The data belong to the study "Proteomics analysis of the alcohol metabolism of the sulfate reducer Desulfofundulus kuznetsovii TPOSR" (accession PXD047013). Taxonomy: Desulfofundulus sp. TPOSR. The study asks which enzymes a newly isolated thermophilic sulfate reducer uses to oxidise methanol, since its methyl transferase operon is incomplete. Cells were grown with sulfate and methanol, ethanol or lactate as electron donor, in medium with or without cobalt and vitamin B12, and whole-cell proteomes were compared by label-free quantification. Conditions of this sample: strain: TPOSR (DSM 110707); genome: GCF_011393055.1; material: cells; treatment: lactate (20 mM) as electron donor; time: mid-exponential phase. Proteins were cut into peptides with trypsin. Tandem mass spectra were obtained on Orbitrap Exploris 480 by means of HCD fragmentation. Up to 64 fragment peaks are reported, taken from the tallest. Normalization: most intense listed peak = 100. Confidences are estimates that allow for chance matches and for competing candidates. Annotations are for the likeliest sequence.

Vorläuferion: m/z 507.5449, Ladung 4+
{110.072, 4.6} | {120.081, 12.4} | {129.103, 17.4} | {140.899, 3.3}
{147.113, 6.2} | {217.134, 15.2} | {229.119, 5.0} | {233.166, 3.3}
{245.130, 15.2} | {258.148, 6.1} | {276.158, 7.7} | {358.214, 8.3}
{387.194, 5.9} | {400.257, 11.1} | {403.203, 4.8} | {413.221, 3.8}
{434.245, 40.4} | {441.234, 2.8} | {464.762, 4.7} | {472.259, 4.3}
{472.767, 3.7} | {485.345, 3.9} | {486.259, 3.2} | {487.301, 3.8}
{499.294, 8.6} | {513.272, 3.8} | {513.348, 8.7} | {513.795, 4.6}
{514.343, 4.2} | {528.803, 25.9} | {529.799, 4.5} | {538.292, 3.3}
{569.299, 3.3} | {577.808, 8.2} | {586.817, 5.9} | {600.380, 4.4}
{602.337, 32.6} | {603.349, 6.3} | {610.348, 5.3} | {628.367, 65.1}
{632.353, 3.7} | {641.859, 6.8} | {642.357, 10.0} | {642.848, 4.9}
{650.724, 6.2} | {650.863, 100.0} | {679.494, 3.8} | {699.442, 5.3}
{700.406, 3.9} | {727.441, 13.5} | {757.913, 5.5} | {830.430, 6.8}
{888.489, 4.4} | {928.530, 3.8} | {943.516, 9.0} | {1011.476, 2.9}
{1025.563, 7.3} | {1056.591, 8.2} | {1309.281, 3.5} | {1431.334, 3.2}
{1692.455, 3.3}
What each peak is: imm. H = 110.072, imm. F = 120.081, y1-H2O = 129.103, y1 = 147.113, PF-CO internal = 217.134, ID internal = 229.119, PF internal = 245.130, y2-H2O = 258.148, y2 = 276.158, PFL internal = 358.214, b4 = 400.257, y3 = 413.221, y10+++ = 434.245, RFH internal = 441.234, y7++ = 472.259, a5 = 485.345, b5 = 513.348, y8++ = 528.803, y9++ = 602.337, b6 = 628.367, y10-H2O++ = 641.859, y10-NH3++ = 642.357, y10++ = 650.863, a7 = 699.442, y11++ = 700.406, b7 = 727.441, y12++ = 757.913, y6 = 830.430, y7 = 943.516, y8 = 1056.591
Best hit: KLSAIDVPFLLNRFHEK (0.99)
Modifications: none; Molecular formula: C95H151N25O24; Bonds covered: 11 of 16; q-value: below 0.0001; Observed mass: 2026.150 Da